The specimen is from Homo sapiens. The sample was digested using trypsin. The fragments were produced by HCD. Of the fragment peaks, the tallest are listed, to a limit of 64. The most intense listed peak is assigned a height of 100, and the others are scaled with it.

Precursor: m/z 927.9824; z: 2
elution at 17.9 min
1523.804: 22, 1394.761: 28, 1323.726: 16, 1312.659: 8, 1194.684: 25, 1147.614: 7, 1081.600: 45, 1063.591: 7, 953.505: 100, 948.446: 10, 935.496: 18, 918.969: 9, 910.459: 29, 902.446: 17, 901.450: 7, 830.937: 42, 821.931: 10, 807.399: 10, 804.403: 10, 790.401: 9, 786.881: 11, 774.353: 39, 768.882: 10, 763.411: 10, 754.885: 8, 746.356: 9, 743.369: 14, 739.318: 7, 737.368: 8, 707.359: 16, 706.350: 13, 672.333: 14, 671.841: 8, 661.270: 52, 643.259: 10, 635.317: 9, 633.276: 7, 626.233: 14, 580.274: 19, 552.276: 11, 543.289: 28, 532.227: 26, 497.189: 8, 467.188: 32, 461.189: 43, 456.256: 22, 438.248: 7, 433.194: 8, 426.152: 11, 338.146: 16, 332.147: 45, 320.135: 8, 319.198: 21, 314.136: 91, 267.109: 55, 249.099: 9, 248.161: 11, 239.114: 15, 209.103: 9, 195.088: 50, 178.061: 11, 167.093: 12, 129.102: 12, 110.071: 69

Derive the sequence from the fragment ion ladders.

The neutral mass of the precursor (m/z 927.9824, 2+) is 1853.950 Da.

Here is the y series, read from the C-terminus and starting from water plus a proton (19.018):
y2 248.161: +229.143 = tentatively K + T, order unknown
y3 319.198: +71.037 = A
y4 456.256: +137.058 = H
y5 543.289: +87.033 = S
y6 672.333: +129.044 = a gap consistent with E
y7 743.369: +71.036 = A
y9 953.505: +210.136 = tentatively L/I + P, order unknown
y10 1081.600: +128.095 = K
y11 1194.684: +113.084 = L/I
y12 1323.726: +129.042 = E
y13 1394.761: +71.035 = A
y14 1523.804: +129.043 = E
From the final y ion to the whole peptide (MH+): 331.15 = an open gap

For the b series, read from the N-terminus and start from a proton (1.007):
b2 195.088: +194.081 = tentatively G + H, order unknown
b3 332.147: +137.059 = H
b4 461.189: +129.042 = E
b5 532.227: +71.038 = A
b6 661.270: +129.043 = E
b7 774.353: +113.083 = L/I
b8 902.446: +128.093 = K
b? 1312.659: +410.213 = an open gap

Result: [194.081]HEAELK[210.136]A[129.044]SHA[229.143], incomplete where a mass is shown. Leu and Ile weigh the same, so both are written L.

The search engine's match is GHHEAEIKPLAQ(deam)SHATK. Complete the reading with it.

- GH: calculated 194.080, observed 194.081
- PL: calculated 210.137, observed 210.136
- Q(deam): calculated 129.043, observed 129.044
- TK: calculated 229.143, observed 229.143
Total: 1853.938 Da calculated, 1853.950 Da from the precursor.

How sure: very strong, 99%
Fragment ions: immonium H 110.071, y1-H2O+ 129.102, a2+ 167.093, b2+ 195.088, int(HA) 209.103, int(HE-CO) 239.114, y2+ 248.161, int(HE-H2O) 249.099, int(HE) 267.109, b3-H2O+ 314.136, y3+ 319.198, int(HEA-H2O) 320.135, b3+ 332.147, int(HEA) 338.146, a4+ 433.194, y4-H2O+ 438.248, y4+ 456.256, b4+ 461.189, int(HEAE) 467.188, b5+ 532.227, y5+ 543.289, a6+ 633.276, int(PLAQ(deam)SH) 635.317, b6-H2O+ 643.259, b6+ 661.270, y6+ 672.333, y7+ 743.369, a7+ 746.356, b14++ 768.882, b7+ 774.353, b15++ 804.403, y15-H2O++ 821.931, y15++ 830.937, b8+ 902.446, precursor-H2O++ 918.969, y9-H2O+ 935.496, y9+ 953.505, y10-H2O+ 1063.591, y10+ 1081.600, y11+ 1194.684, b12+ 1312.659, y12+ 1323.726, y13+ 1394.761, y14+ 1523.804